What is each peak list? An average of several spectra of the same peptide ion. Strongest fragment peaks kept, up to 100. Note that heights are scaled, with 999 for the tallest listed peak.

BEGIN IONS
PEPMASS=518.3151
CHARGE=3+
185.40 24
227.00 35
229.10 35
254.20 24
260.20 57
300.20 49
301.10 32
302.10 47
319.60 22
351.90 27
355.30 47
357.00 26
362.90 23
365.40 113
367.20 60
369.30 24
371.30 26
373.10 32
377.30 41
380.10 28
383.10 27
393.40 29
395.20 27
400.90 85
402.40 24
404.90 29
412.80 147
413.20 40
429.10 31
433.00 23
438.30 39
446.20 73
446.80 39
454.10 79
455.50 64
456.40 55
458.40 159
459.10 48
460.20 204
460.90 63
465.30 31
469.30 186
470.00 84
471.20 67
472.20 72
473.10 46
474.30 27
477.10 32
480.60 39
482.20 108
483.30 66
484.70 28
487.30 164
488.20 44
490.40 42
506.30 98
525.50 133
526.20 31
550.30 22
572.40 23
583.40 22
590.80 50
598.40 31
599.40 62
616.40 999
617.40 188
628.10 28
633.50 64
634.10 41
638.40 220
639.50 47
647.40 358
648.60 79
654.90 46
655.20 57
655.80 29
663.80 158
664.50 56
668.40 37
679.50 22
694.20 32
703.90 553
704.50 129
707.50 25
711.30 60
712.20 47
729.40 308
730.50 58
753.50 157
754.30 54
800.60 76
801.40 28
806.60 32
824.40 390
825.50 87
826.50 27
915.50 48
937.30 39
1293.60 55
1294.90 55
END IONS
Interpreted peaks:
260.20  y2
487.30  y4
616.40  y5
729.40  y6
365.40  y6^2
800.60  y7
400.90  y7^2
915.50  y8
458.40  y8^2
663.80  y12^2
638.40  b6
753.50  b7
824.40  b8
412.80  b8^2
1293.60  b12
647.40  b12^2
703.90  b13^2
460.20  b9-18^2
469.30  b9^2 or y4-18
488.20  y4 M+1
617.40  y5 M+1
639.50  b6 M+1
730.50  y6 M+1
801.40  y7 M+1
825.50  b8 M+1
Leading candidate: IIQVALDAIENILK [near certain]
Modifications: none | Formula: C71H125N17O21 | Calculated mass: 1551.9236 Da | From protein: Importin subunit alpha-2 (imp1, O94374) | Position in protein: 435-448 | Taxon: Schizosaccharomyces pombe

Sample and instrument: Sample from Schizosaccharomyces pombe. Ion dissociation was performed by CID. Fragment m/z values are accurate only to about 0.5.